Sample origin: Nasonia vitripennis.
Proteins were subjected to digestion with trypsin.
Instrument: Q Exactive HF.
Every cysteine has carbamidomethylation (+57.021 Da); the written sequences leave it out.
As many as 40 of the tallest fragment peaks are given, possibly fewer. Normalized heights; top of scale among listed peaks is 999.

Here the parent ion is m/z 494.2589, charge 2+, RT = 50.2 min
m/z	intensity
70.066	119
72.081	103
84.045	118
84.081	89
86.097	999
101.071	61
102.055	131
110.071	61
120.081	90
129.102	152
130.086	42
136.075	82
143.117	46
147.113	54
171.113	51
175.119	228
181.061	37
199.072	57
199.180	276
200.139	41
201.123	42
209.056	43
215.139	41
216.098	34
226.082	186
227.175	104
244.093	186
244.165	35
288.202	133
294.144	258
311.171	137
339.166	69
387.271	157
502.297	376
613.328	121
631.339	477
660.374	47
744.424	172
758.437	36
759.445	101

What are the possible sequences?
ENIEDVIR (99%)

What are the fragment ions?
175.119 [y1 +R]; 288.202 [y2 +I]; 387.271 [y3 +V]; 502.297 [y4 +D]; 631.339 [y5 +E]; 744.424 [y6 +I]; 244.093 [b2 +EN]; 613.328 [y5-H2O]; 226.082 [b2-H2O]; 339.166 [b3-H2O]; 102.055 [a1]; 216.098 [a2]; 72.081 [Imm-V]; 84.045 [Imm-E-H2O]; 86.097 [Imm-L/I]

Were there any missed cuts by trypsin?
None were missed.